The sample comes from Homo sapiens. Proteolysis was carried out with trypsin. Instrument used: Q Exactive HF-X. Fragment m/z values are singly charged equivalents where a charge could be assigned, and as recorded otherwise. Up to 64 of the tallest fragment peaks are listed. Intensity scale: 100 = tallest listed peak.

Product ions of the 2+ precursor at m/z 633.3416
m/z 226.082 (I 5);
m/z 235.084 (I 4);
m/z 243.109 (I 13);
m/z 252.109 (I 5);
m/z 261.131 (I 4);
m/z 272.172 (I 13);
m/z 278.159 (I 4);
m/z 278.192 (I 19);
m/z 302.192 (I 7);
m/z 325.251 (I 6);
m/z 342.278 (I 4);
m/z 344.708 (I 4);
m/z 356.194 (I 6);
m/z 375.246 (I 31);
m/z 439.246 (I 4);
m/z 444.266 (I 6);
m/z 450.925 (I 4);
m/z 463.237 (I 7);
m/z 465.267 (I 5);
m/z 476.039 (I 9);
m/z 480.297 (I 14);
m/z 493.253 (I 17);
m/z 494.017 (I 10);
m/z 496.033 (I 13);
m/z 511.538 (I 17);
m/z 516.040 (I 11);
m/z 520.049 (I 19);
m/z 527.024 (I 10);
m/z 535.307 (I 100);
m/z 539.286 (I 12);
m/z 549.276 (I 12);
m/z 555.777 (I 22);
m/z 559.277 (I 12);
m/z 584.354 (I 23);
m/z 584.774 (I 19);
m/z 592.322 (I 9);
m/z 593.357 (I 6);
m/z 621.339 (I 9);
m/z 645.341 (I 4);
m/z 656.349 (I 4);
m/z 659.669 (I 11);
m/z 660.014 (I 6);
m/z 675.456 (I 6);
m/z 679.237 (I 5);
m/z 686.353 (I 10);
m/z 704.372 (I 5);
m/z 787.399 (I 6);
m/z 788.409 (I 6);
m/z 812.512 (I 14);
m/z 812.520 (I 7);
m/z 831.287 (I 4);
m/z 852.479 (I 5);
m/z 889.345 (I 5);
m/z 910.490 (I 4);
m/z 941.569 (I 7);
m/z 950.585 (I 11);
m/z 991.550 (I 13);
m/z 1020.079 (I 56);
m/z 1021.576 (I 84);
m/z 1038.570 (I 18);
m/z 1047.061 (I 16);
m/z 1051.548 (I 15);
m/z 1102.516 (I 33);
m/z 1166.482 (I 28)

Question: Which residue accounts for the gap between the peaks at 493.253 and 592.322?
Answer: With a residue mass of 99.068, valine (V) matches the gap of 99.069.

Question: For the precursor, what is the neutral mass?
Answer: By the relation M = (m/z − 1.00728) × 2, M is 1264.669 Da.

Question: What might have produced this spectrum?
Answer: NQIHVK[Label:2H(4)]S[Phospho]PPR[Label:13C(6)]
ID confidence: high

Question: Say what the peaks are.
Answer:
278.192: y_2
375.246: y_3
910.490: y_7
243.109: b_2
356.194: b_3
493.253: b_4
592.322: b_5
444.266: y_4-H3PO4
656.349: y_5-H2O
675.456: y_6-H3PO4
812.512: y_7-H3PO4
226.082: b_2-NH3
584.354: parent-H3PO4++

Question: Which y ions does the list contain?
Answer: y2, y3 and y7.